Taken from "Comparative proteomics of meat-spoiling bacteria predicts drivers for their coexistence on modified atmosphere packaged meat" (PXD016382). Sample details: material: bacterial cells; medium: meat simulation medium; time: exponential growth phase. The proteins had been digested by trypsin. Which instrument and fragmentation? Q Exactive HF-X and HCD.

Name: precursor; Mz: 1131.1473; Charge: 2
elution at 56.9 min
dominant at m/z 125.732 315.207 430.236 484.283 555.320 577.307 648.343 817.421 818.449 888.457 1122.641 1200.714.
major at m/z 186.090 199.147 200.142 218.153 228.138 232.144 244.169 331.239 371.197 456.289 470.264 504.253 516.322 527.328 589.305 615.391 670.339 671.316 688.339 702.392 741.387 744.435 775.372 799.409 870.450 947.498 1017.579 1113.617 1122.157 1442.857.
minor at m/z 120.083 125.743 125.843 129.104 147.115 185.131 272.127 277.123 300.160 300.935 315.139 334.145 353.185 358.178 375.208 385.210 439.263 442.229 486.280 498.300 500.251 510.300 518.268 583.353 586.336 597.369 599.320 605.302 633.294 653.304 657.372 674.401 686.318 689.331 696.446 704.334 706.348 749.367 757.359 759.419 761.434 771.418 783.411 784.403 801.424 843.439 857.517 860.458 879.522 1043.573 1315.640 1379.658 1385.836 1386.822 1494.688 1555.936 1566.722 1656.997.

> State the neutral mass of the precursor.
It comes to 2260.280 Da, via (m/z − 1.00728) × 2.

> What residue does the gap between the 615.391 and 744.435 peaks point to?
The gap is 129.044, which matches glutamate (E), residue mass 129.043.

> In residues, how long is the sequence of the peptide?
Peptide length = 21 residues.

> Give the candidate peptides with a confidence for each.
QVFETTLGGKPFVIEVGQIAK - near certain, 99%

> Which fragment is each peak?
147.115: y1, 218.153: y2, 331.239: y3, 516.322: y5, 615.391: y6, 744.435: y7, 857.517: y8, 1200.714: y11, 1385.836: y13, 1442.857: y14, 1555.936: y15, 1656.997: y16, 879.522: y17^2, 1017.579: y19^2, 228.138: b2, 375.208: b3, 504.253: b4, 605.302: b5, 706.348: b6, 129.104: y1-H2O, 358.178: b3-NH3, 688.339: b6-H2O, 801.424: b7-H2O, 1043.573: b10-H2O, 200.142: a2, 577.307: a5, 1122.641: parent-NH3^2, 120.083: Imm-F

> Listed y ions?
y1, y2, y3, y5, y6, y7, y8, y11, y13, y14, y15, y16, y17 and y19.